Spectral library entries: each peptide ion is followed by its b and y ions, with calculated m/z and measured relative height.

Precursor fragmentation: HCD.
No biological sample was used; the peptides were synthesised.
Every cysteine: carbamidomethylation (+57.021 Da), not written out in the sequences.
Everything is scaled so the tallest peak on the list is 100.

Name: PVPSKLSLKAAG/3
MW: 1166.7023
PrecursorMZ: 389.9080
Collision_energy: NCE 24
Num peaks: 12
147.08 1 y2
197.13 16 b2
346.21 2 y4
394.26 3 y8^2
437.77 3 y9^2
459.29 2 y5
486.30 100 y10^2
535.83 5 y11^2
546.32 6 y6
659.41 3 y7
787.50 1 y8
874.54 1 y9

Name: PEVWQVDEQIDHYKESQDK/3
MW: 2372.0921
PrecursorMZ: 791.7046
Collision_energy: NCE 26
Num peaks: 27
147.11 2 y1
227.10 61 b2
326.17 51 b3
477.23 6 y4
512.25 10 b4
517.75 15 y8^2
575.26 2 y9^2
606.27 2 y5
640.31 9 b5
695.83 2 y11^2
734.37 6 y6
738.84 3 b12^2
739.38 9 b6
760.35 18 y12^2
817.87 22 y13^2
854.40 7 b7
867.40 39 y14^2
884.42 2 b14^2
897.43 3 y7
931.43 46 y15^2
948.94 2 b15^2
1024.47 100 y16^2
1074.01 71 y17^2
1111.51 2 b9
1114.00 6 b18^2
1138.53 15 y18^2
1149.52 2 y9

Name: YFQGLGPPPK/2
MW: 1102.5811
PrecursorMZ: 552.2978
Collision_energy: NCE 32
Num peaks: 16
147.11 5 y1
244.17 21 y2
248.15 1 y5^2
311.14 28 b2
341.22 35 y3
397.23 4 y8^2
438.27 51 y4
439.20 7 b3
470.77 6 y9^2
495.29 55 y5
496.22 3 b4
608.38 12 y6
665.40 100 y7
763.38 1 b7
793.46 77 y8
940.53 25 y9

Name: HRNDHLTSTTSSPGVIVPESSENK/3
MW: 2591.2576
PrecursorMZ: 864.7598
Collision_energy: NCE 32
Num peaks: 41
147.11 2 y1
261.16 7 y2
294.17 2 b2
330.65 7 b5^2
387.19 9 b6^2
390.20 2 y3
395.68 4 y7^2
437.72 13 b7^2
477.23 4 y4
481.23 9 b8^2
523.24 25 b4
531.76 7 b9^2
564.26 26 y5
582.28 8 b10^2
625.80 6 b11^2
628.33 7 y12^2
660.30 34 b5
669.31 13 b12^2
693.30 3 y6
717.84 1 b13^2
746.35 26 b14^2
773.38 16 b6
790.36 100 y7
795.88 31 b15^2
852.43 17 b16^2
874.43 4 b7
889.43 30 y8
901.96 8 b17^2
961.46 2 b8
1002.51 21 y9
1062.51 1 b9
1101.58 4 y10
1158.60 8 y11
1163.56 1 b10
1250.59 2 b11
1255.65 27 y12
1337.62 7 b12
1342.68 3 y13
1429.72 5 y14
1530.76 2 y15
1590.76 2 b15

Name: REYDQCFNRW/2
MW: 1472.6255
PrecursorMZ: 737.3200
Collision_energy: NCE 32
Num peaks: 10
286.15 8 b2
564.24 100 b4
635.28 25 b9^2
692.30 17 b5
852.33 17 b6
910.40 75 y6
999.40 17 b7
1113.44 17 b8
1188.49 17 y8
1317.53 8 y9

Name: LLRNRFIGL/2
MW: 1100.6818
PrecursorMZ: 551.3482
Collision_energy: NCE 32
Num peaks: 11
132.10 9 y1
189.12 11 y2
227.18 3 b2
327.21 7 b5^2
400.75 3 b6^2
438.26 3 y7^2
457.29 3 b7^2
485.80 3 b8^2
494.81 100 y8^2
605.38 2 y5
719.42 8 y6

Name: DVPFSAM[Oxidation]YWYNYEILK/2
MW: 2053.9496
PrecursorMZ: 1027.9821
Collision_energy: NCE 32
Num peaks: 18
147.11 59 y1
215.10 26 b2
260.20 85 y2
312.16 28 b3
373.28 39 y3
502.32 40 y4
617.29 3 b6
665.39 37 y5
764.33 5 b7
779.43 61 y6
920.93 77 y14^2
942.49 95 y7
1113.47 5 b9
1128.57 100 y8
1291.64 66 y9
1438.67 28 y10
1509.71 18 y11
1596.74 23 y12

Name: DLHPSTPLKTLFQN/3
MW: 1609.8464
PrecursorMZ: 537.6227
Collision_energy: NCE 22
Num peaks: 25
133.06 100 y1
229.12 2 b2
261.12 11 y2
326.16 2 b6^2
366.18 18 b3
374.68 10 b7^2
408.19 8 y3
431.23 3 b8^2
480.78 13 y8^2
495.27 2 b9^2
521.27 1 y4
545.80 7 b10^2
550.26 3 b5
602.34 33 b11^2
622.32 3 y5
623.35 3 y11^2
651.31 41 b6
675.87 64 b12^2
691.88 1 y12^2
739.90 87 b13^2
750.41 8 y6
861.45 16 b8
863.50 3 y7
960.55 2 y8
989.54 1 b9

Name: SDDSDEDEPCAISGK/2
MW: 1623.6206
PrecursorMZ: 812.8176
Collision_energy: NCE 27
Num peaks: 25
147.11 5 y1
203.07 23 b2
204.13 16 y2
291.17 82 y3
318.09 27 b3
404.25 21 y4
405.13 11 b4
475.29 12 y5
520.15 14 b5
610.76 2 y11^2
635.32 5 y6
649.19 9 b6
711.79 2 y13^2
732.37 100 y7
764.22 10 b7
861.41 23 y8
893.26 18 b8
976.44 43 y9
1105.48 25 y10
1150.35 3 b10
1220.51 18 y11
1307.54 13 y12
1334.47 11 b12
1421.50 2 b13
1422.57 6 y13

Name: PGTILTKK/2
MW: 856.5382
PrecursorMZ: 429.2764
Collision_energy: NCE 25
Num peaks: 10
147.11 43 y1
155.08 29 b2
256.13 29 b3
369.21 14 b4
376.26 14 y3
489.34 29 y4
602.42 29 y5
703.47 43 y6
711.44 29 b7
760.49 100 y7

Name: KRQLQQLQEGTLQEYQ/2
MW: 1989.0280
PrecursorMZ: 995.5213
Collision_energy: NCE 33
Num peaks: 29
147.08 100 y1
285.20 13 b2
310.14 92 y2
413.26 8 b3
439.18 8 y3
512.31 7 b8^2
526.35 21 b4
567.24 18 y4
576.83 16 b9^2
605.34 14 b10^2
654.40 41 b5
655.86 40 b11^2
680.33 6 y5
712.40 39 b12^2
776.43 53 b13^2
782.46 42 b6
838.39 3 y7
840.96 70 b14^2
895.55 44 b7
922.49 24 b15^2
931.47 3 y15^2
967.44 3 y8
1023.61 43 b8
1095.50 3 y9
1152.65 39 b9
1209.67 13 b10
1310.72 11 b11
1423.80 15 b12
1551.86 3 b13

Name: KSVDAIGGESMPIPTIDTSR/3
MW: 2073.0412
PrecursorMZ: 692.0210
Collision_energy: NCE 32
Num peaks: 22
175.12 5 y1
363.20 10 y3
395.21 36 y7^2
430.23 1 b4
472.74 1 b10^2
478.23 4 y4
500.28 2 y9^2
501.27 1 b5
586.78 1 b12^2
591.31 10 y5
614.35 8 b6
671.37 1 b7
691.85 9 b14^2
702.35 2 y13^2
728.39 3 b8
789.41 100 y7
857.44 7 b9
902.49 4 y8
944.47 18 b10
999.55 38 y9
1075.51 20 b11
1285.65 5 b13

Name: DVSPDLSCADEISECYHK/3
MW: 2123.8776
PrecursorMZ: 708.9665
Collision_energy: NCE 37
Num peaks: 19
147.11 13 y1
215.10 80 b2
284.17 38 y2
302.13 19 b3
412.17 5 y6^2
447.24 16 y3
607.27 32 y4
626.27 4 y10^2
706.28 4 y11^2
736.31 15 y5
749.80 4 y12^2
823.34 100 y6
936.42 30 y7
1065.47 17 y8
1180.49 23 y9
1251.53 21 y10
1411.56 14 y11
1498.59 19 y12
1611.68 5 y13

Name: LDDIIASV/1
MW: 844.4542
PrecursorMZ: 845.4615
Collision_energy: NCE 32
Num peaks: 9
205.12 8 y2
229.12 11 b2
276.16 2 y3
344.15 100 b3
389.24 2 y4
457.23 44 b4
570.31 4 b5
641.35 2 b6
728.38 1 b7